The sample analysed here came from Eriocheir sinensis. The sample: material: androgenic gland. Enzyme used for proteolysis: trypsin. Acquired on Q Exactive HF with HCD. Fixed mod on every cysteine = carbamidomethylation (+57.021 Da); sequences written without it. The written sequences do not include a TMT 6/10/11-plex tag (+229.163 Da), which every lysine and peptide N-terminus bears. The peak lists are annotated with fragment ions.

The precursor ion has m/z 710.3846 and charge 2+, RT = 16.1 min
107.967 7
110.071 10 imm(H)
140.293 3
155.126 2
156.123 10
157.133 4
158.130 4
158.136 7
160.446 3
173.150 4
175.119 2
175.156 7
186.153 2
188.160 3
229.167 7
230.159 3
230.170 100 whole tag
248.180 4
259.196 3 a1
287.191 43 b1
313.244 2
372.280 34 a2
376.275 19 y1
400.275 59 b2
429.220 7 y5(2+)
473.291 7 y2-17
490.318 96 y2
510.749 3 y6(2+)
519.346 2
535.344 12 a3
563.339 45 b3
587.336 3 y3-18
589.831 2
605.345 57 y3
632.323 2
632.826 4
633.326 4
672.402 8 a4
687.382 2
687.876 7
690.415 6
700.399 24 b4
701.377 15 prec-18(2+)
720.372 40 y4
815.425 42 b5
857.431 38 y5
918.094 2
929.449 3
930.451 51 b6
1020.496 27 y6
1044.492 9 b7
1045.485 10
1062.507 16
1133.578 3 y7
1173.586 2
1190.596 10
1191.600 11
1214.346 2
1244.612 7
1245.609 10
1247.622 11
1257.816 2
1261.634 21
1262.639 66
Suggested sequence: GIYHN(deam)DNK, probability 0.99
Formula: C57[13C]8H100N14[15N]2O19
Calculated mass: 1418.7560 Da
Precursor error: -0.9 ppm
Intensity explained: 73%
Cleavages seen: 7 of 7
Protein: Arginine kinase (Q9NH48)
Location: 209-216